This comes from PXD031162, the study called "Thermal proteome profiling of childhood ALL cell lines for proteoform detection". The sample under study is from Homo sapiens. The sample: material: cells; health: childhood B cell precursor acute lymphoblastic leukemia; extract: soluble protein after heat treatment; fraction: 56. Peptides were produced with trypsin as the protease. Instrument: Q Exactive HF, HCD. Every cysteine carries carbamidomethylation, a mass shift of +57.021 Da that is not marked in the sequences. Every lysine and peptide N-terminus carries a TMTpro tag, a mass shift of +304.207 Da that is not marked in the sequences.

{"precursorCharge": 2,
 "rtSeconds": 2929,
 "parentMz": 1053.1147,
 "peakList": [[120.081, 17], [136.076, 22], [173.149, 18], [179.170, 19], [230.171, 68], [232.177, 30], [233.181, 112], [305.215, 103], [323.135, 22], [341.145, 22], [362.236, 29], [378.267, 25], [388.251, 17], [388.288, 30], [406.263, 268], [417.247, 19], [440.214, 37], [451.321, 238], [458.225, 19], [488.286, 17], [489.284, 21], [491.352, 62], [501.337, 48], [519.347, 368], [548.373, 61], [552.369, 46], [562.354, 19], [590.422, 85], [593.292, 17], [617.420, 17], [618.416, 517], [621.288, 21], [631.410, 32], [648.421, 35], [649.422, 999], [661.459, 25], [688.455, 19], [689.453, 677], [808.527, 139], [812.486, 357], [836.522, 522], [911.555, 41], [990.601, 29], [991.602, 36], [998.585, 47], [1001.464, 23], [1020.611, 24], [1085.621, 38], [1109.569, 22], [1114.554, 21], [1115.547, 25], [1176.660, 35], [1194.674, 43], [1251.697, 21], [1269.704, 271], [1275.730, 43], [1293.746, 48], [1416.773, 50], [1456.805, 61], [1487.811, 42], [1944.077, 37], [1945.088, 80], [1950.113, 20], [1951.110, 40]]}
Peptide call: TLVAFPSSSVYPTK (confidence 0.99)
PTMs: only the fixed ones
Molecular formula: C86[13C]14H159N17[15N]4O27
Theoretical neutral mass: 2104.2065 Da
Precursor error: +3.9 ppm
Protein: DNA replication licensing factor MCM3 (MCM3, P25205)
Protein's organism: Homo sapiens
Matched peaks:
- 649.422: y3
- 689.453: b4
- 836.522: b5
- 618.416: b3
- 519.347: b2
- 812.486: y4
- 1269.704: y9
- 406.263: b1
- 451.321: y1
- 808.527: a5
- 305.215: tag ion
- 590.422: a3
- 491.352: a2
- 1456.805: b11
- 1416.773: y10
- 501.337: b2-H2O
- 1293.746: b10
- 998.585: y6
- 552.369: y2
- 1194.674: b9
- 1275.730: b10-H2O
- 1487.811: y11
- 911.555: y5
- 1085.621: y7
- 1176.660: b9-H2O
- 631.410: y3-H2O
- 661.459: a4
- 378.267: a1
- 1020.611: b7
- 136.076: Imm-Y
- 621.288: PSSSVY internal
- 1251.697: y9-H2O
- 458.225: PSSSV internal
- 120.081: Imm-F